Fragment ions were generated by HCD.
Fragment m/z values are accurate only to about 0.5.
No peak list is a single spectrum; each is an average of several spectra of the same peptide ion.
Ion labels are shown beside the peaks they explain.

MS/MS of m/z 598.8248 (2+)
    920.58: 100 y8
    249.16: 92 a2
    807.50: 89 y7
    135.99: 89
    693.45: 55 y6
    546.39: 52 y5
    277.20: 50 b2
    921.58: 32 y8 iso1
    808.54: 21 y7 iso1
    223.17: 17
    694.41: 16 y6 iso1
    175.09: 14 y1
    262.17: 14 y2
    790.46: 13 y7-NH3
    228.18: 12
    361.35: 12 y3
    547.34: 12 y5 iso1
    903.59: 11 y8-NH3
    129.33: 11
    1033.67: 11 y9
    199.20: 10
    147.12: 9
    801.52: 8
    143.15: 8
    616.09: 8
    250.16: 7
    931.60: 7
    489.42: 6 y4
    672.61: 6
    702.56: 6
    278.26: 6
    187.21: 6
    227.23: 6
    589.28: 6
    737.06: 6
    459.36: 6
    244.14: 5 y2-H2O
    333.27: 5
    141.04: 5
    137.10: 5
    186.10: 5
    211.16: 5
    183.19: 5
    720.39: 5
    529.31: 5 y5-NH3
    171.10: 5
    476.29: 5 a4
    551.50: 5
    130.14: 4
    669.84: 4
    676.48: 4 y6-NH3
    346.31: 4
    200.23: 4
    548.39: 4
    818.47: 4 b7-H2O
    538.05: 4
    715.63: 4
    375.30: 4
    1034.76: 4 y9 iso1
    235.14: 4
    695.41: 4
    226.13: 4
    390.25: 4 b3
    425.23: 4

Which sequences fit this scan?
YLLNFGQVSR
Estimated confidence: firm

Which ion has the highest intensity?
The ion observed at m/z 920.58 is y8. It represents the last 8 residues (LNFGQVSR), charge 1+.

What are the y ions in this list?
y1, y2, y3, y4, y5, y6, y7, y8 and y9.